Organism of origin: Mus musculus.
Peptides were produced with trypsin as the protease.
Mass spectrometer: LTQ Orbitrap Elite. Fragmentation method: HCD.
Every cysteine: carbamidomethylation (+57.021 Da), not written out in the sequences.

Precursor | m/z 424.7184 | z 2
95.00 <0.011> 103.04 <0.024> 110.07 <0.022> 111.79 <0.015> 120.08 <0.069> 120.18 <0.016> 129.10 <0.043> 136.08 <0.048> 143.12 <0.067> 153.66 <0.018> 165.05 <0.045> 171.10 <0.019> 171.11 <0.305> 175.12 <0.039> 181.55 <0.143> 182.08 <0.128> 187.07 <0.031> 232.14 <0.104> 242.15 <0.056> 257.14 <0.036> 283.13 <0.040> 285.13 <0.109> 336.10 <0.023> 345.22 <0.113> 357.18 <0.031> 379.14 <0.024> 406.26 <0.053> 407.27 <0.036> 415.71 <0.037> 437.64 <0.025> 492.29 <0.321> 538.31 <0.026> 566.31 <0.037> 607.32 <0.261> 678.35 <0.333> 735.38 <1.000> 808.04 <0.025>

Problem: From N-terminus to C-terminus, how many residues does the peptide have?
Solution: Its length is 8 residues.

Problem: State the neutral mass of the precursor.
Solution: 847.422 Da, from (m/z − 1.00728) × 2.

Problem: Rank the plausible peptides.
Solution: LGADLM(ox)GR
ID confidence: 98%

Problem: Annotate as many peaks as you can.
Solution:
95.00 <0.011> [n/a] 103.04 <0.024> [n/a] 110.07 <0.022> [n/a] 111.79 <0.015> [n/a] 120.08 <0.069> [n/a] 120.18 <0.016> [n/a] 129.10 <0.043> [n/a] 136.08 <0.048> [n/a] 143.12 <0.067> [a2] 153.66 <0.018> [n/a] 165.05 <0.045> [n/a] 171.10 <0.019> [n/a] 171.11 <0.305> [b2] 175.12 <0.039> [y1] 181.55 <0.143> [n/a] 182.08 <0.128> [n/a] 187.07 <0.031> [n/a] 232.14 <0.104> [y2] 242.15 <0.056> [b3] 257.14 <0.036> [n/a] 283.13 <0.040> [n/a] 285.13 <0.109> [n/a] 336.10 <0.023> [n/a] 345.22 <0.113> [n/a] 357.18 <0.031> [b4] 379.14 <0.024> [n/a] 406.26 <0.053> [n/a] 407.27 <0.036> [n/a] 415.71 <0.037> [parent-H2O^2] 437.64 <0.025> [n/a] 492.29 <0.321> [n/a] 538.31 <0.026> [n/a] 566.31 <0.037> [n/a] 607.32 <0.261> [n/a] 678.35 <0.333> [n/a] 735.38 <1.000> [n/a] 808.04 <0.025> [n/a]

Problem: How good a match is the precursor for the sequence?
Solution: We calculate m/z 424.7184, so the error is +0.1 ppm.